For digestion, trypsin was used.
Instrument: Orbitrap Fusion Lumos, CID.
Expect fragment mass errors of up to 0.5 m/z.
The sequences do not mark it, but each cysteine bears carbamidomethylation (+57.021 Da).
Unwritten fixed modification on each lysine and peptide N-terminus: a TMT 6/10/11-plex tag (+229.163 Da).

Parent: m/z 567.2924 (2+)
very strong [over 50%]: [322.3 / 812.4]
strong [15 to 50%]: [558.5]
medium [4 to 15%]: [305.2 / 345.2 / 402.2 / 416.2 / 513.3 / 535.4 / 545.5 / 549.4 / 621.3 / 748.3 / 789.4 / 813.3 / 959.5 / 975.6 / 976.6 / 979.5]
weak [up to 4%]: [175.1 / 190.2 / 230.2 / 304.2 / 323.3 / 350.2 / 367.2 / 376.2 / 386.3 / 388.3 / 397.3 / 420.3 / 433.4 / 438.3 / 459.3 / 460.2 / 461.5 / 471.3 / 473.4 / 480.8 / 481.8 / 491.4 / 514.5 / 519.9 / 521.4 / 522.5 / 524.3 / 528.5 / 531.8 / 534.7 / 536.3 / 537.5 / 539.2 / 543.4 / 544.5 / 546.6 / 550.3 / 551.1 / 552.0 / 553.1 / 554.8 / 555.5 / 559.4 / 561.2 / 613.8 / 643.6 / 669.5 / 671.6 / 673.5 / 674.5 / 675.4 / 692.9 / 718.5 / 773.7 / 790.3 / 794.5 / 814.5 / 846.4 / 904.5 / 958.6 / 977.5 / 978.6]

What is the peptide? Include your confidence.
DAPPSDFR
Estimated probability: 98%

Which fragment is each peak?
322.3 → y2 +FR
621.3 → y5 +PSD
718.5 → y6 +P
789.4 → y7 +A
345.2 → b1 +D
416.2 → b2 +A
513.3 → b3 +P
812.4 → b6 +PSD
959.5 → b7 +F
305.2 → y2-NH3
420.3 → y3-NH3
388.3 → a2
558.5 → precursor-H2O^2
514.5 → b3 M+1
790.3 → y7 M+1
813.3 → b6 M+1

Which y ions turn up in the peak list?
y2, y5, y6 and y7.

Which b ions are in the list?
b1, b2, b3, b6 and b7.

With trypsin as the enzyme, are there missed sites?
None present.

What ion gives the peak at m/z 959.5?
m/z 959.5, ion b7, the first 7 residues (DAPPSDF), charge 1+.